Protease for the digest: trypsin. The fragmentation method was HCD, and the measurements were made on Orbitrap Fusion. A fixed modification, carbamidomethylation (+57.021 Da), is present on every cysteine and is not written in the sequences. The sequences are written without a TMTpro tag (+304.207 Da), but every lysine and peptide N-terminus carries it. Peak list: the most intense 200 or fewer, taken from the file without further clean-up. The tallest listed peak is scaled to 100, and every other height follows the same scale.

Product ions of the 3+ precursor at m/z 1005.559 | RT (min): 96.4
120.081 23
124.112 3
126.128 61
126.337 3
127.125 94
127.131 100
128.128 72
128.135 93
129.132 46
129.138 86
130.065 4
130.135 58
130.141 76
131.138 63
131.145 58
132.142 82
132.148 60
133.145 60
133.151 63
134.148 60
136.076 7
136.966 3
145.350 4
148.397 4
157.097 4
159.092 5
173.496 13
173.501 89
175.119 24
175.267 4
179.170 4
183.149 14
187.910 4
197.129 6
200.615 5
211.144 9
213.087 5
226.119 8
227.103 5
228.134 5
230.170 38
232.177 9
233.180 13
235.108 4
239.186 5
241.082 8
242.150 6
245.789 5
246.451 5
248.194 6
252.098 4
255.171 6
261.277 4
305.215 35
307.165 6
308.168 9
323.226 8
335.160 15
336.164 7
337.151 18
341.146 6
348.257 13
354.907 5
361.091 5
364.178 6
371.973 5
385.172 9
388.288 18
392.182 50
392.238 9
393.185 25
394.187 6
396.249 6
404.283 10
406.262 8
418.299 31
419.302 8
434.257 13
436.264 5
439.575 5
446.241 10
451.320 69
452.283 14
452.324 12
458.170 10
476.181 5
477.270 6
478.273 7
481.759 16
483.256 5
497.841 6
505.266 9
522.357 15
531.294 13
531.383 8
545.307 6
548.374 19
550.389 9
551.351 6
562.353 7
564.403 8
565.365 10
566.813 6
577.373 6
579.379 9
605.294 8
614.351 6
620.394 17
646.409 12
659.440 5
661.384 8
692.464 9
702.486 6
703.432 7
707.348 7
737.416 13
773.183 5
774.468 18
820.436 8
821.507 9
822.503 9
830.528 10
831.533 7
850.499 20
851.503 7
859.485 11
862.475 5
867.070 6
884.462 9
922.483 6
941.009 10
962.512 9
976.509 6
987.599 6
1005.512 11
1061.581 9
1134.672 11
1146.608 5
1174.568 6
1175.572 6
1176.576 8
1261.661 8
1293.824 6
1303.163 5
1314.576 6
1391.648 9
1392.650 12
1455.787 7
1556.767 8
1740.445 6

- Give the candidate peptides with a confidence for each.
  EADSIAAVAELQQHIAELEIQK
Est. probability: 99%

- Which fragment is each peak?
  127.131 (reporter ion); 127.125 (reporter ion); 128.135 (reporter ion); 129.138 (reporter ion); 132.142 (reporter ion); 130.141 (reporter ion); 128.128 (reporter ion); 451.320 (y1); 131.138 (reporter ion); 133.151 (reporter ion); 126.128 (reporter ion); 134.148 (reporter ion); 133.145 (reporter ion); 132.148 (reporter ion); 131.145 (reporter ion); 130.135 (reporter ion); 129.132 (reporter ion); 305.215 (cleaved tag); 434.257 (b1); 452.324 (y1 isotope); 1134.672 (y7); 941.009 (b15^2); 579.379 (y2); 1061.581 (b8); 692.464 (y3); 884.462 (b14^2); 962.512 (b7); 821.507 (y4); 820.436 (b5); 406.262 (a1); 1261.661 (b10); 562.353 (y2-NH3); 707.348 (b4)

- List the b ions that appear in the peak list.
  b1, b4, b5, b7, b8, b10, b14 and b15.

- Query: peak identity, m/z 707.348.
  m/z 707.348 is b4: the first 4 residues (EADS), charge 1+.